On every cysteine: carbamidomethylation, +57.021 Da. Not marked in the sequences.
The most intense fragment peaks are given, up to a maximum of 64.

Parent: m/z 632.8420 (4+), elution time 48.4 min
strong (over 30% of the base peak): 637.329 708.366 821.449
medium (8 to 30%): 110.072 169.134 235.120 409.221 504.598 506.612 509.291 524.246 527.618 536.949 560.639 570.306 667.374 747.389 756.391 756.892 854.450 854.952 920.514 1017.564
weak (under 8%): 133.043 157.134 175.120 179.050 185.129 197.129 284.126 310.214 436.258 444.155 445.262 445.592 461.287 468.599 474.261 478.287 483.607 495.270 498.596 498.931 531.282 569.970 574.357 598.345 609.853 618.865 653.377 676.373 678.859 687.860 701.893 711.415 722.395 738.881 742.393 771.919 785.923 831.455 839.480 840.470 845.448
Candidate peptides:
1. HPLLHIQKTPADCPVIAIDSFR 99%
Modified residues: only the fixed ones; Calculated mass: 2527.3369 Da; Mass error: +0.8 ppm; Intensity explained: 81%; Backbone bonds with an ion: 14 of 21; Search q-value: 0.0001; Protein: Endoplasmic reticulum resident protein 44 (ERP44, Q9BS26); Measured neutral mass: 2527.339 Da; Order not fixed by the main ion series: H1-P2, I6-Q7, K8-A11, S20-F21
Peak identities: imm. H (110.072); imm. C(cam) (133.043); int IA-CO (157.134); int PV-CO (169.134); y1 (175.120); int IA (185.129); int PV (197.129); b2 (235.120); int PAD (284.126); int PVI (310.214); y3 (409.221); int PADC (444.155); b4 (461.287); b13(3+) (504.598); y9(2+) (509.291); y4 (524.246); b14(3+) (536.949); b15(3+) (569.970); b15(3+) M+1 (570.306); b5 (598.345); b11-H2O(2+) (609.853); b11(2+) (618.865); y5 (637.329); b12-H2O(2+) (667.374); b12(2+) (676.373); y6 (708.366); b13-H2O(2+) (747.389); b13(2+) (756.391); b13(2+) M+1 (756.892); y7 (821.449); b7 (839.480); y15(2+) (845.448); b15(2+) (854.450); b15(2+) M+1 (854.952); y8 (920.514); y9 (1017.564)

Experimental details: The analysed material came from Homo sapiens. Sample details: strain: HAP1; material: cells; genotype: ADO knockout, transfected with JUNB-FLAG plasmid; health: chronic myelogenous leukemia derived cell line; treatment: non-targeting control siRNA; dose: 25 nM siRNA; medium: IMDM; extract: JUNB-FLAG immunoprecipitation (Flag-Trap), Arg-C digest. MS/MS on Orbitrap Eclipse, fragmentation by HCD.